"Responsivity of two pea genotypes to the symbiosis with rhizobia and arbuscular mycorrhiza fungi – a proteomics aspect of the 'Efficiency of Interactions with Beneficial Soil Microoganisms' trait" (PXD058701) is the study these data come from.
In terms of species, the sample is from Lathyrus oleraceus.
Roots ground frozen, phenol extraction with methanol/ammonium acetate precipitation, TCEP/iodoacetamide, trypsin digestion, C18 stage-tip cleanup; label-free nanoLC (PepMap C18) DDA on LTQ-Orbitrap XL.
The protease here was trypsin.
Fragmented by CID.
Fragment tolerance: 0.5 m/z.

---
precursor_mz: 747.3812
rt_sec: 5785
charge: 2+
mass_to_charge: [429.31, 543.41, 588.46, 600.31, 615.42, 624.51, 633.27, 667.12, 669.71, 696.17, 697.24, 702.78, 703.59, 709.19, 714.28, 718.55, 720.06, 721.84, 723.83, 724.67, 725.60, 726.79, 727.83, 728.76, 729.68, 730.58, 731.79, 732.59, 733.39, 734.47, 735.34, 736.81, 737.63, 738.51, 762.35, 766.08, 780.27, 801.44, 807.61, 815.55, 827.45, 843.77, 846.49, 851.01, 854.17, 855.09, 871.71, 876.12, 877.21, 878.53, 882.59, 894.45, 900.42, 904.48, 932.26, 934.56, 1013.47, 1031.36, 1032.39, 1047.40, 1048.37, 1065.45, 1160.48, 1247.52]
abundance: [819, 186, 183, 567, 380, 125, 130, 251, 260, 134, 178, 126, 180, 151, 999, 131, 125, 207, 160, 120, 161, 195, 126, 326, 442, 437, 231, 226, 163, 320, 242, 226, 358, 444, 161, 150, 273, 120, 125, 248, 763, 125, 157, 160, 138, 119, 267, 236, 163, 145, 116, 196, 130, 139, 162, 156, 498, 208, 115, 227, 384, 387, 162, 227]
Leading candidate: VFSFWLNGNPNAK
ID confidence: almost certain, 99%
Mods: none | Chemical formula: C71H100N18O18 | Mass error: +1.0 ppm | Protein match: Aspartic proteinase (KIW84_030721, A0A9D4XQI1) | Position in protein: 223-235 | Taxon: Pisum sativum | Precursor neutral mass: 1492.748 Da | Residues whose order the peaks leave open: V1-F2, P10-K13
What each peak is: y4 429.31, y5 543.41, y6 600.31, y11^2 624.51, b5 667.12, y7 714.28, parent-18^2 738.51, b6-18 762.35, b6 780.27, y8 827.45, b7 894.45, y9 1013.47, b9-18 1047.40, b9 1065.45, y10 1160.48, y11 1247.52